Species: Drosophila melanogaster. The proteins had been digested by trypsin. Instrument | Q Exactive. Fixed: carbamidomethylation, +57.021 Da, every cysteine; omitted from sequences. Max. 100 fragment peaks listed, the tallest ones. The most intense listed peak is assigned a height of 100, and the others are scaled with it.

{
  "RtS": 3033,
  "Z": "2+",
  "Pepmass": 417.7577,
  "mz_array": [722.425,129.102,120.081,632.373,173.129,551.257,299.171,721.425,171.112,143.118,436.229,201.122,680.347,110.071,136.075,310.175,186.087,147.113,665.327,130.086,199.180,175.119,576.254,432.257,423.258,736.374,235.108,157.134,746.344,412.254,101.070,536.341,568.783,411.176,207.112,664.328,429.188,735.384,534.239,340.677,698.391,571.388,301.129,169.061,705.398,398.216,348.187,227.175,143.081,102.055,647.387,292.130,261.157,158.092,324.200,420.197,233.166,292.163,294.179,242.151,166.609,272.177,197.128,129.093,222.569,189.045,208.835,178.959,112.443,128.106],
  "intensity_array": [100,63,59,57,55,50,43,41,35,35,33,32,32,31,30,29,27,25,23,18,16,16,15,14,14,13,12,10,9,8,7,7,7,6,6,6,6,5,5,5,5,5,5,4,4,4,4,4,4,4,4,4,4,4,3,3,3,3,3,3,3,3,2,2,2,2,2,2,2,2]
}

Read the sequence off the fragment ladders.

Precursor: m/z 417.7577; charge: 2+; neutral mass: 833.501 Da.

y ladder (C-terminus first), start = water + proton (19.018):
y1 147.113: +128.095 = K
y2 310.175: +163.062 = Y
y3 423.258: +113.083 = L/I
y4 536.341: +113.083 = L/I
y6 721.425: +185.084 = possibly A + N, or G + Q (order not shown)
How far from the last y ion to MH+? 113.08 = L/I

b ladder from the N-terminus, baseline proton = 1.007:
b2 171.112: +170.105 = possibly A + V, or G + L/I (order not shown)
b3 299.171: +128.059 = Q
b4 412.254: +113.083 = L/I
The last b ion falls 404.24 short of MH+ minus water, which corresponds to unidentified residues

Given the precursor mass, the b ion at 171.112 and the y ion at 721.425 break bonds that are 57.02 apart: G

The assignment is IGQIIYK, and calculation gives its mass as 833.501 Da. Note that the steps do not separate L from I.

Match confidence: 99%
Ion assignments: 129.10: y(1)-H2O; 299.17: b(3); 721.43: y(6); 171.11: b(2); 143.12: a(2); 136.08: Y immonium; 310.18: y(2); 147.11: y(1); 130.09: y(1)-NH3; 423.26: y(3); 412.25: b(4); 101.07: Q immonium; 536.34: y(4); 292.16: y(2)-H2O